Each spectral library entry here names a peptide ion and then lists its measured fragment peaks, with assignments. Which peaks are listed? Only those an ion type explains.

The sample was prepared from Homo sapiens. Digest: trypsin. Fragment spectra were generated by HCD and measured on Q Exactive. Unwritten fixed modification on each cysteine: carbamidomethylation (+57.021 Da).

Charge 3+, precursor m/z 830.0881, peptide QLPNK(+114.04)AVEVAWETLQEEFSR
101.072 / 123 (a1)
102.056 / 121 (immonium E)
120.081 / 551 (immonium F)
143.118 / 123 (AV-28 internal)
159.092 / 1000 (immonium W)
171.113 / 128 (AV internal)
175.119 / 226 (y1)
187.145 / 291 (TL-28 internal)
197.129 / 327 (TL-18 internal)
201.124 / 287 (VE-28 internal)
212.103 / 70 (PN internal)
214.155 / 559 (a2)
215.140 / 129 (TL internal)
224.140 / 84 (b2-18)
225.124 / 81 (b2-17)
229.119 / 210 (VE internal)
242.150 / 276 (b2)
258.124 / 142 (AW internal)
262.152 / 141 (y2)
316.130 / 84 (WE internal)
409.220 / 189 (y3)
454.243 / 96 (PNK(+114.04) internal)
525.279 / 120 (PNK(+114.04)A internal)
538.263 / 161 (y4)
624.349 / 110 (PNK(+114.04)AV internal)
654.307 / 105 (y10-17^2+)
667.307 / 240 (y5)
753.391 / 92 (PNK(+114.04)AVE internal)
777.352 / 67 (y6-18)
778.336 / 71 (y6-17)
795.365 / 327 (y6)
908.450 / 183 (y7)
1009.498 / 330 (y8)
1138.544 / 183 (y9)
1324.621 / 117 (y10)
Confidence in the match: high